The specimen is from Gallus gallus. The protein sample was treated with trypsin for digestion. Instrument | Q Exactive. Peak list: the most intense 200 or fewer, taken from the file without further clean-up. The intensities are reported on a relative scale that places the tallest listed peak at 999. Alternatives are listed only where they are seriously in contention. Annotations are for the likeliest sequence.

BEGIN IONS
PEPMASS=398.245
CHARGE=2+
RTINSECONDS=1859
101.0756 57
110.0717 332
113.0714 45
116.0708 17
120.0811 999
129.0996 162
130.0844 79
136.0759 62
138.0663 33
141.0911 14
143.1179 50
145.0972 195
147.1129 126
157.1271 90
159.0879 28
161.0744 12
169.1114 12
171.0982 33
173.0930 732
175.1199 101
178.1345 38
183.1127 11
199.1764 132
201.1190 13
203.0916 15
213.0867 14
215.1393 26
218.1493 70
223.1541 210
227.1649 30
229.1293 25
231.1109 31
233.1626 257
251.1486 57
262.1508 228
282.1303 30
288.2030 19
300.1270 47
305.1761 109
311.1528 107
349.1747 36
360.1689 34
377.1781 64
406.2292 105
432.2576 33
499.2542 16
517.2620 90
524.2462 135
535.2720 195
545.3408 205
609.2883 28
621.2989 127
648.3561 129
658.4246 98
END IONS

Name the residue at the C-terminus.
R, arginine.

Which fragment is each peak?
- y1 +R, 175.1199
- y4 +SVA, 432.2576
- y5 +L, 545.3408
- y6 +I, 658.4246
- b2 +HI, 251.1486
- y2-NH3, 229.1293
- a2, 223.1541
- Imm-H, 110.0717

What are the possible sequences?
{"HILSVAR": 0.95}

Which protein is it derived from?
Porphobilinogen deaminase (HMBS, A0A8V0ZS97), residues 345 to 351.